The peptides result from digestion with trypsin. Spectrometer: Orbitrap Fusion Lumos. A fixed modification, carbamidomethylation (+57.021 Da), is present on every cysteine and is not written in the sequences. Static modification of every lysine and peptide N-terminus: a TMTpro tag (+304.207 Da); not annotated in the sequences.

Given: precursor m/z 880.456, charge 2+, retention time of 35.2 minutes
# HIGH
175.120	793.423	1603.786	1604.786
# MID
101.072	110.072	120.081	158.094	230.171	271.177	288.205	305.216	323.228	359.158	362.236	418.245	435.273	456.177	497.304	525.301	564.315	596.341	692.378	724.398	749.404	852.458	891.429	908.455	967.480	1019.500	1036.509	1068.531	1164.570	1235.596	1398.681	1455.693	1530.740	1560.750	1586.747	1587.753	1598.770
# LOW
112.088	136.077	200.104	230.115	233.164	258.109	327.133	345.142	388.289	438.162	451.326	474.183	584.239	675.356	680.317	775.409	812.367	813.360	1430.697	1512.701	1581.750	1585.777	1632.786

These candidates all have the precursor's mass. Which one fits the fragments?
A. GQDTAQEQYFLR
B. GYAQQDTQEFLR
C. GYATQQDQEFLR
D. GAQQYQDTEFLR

B, i.e. GYAQQDTQEFLR. Matches (b and y ions) = 6 for A, 19 for B, 13 for C and 9 for D.

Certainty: 0.99
Explained peaks: y1 = 175.120, y2 = 288.205, y3 = 435.273, y4 = 564.315, y5 = 692.378, y6 = 793.423, y7 = 908.455, y8 = 1036.509, y9 = 1164.570, y10 = 1235.596, y11 = 1398.681, b1 = 362.236, b2 = 525.301, b3 = 596.341, b4 = 724.398, b5 = 852.458, b6 = 967.480, b7 = 1068.531, b11 = 1585.777, y1-17 = 158.094, y2-17 = 271.177, y3-17 = 418.245, y5-17 = 675.356, y6-18 = 775.409, y7-17 = 891.429, b10-17 = 1455.693, a2 = 497.304, internal AQ = 200.104, internal TQ = 230.115, internal QE = 258.109, internal QDT-18 = 327.133, internal QDT = 345.142, internal TQE = 359.158, internal DTQE = 474.183, Q immonium = 101.072, R-17 immonium = 112.088, F immonium = 120.081, Y immonium = 136.077, whole tag = 305.216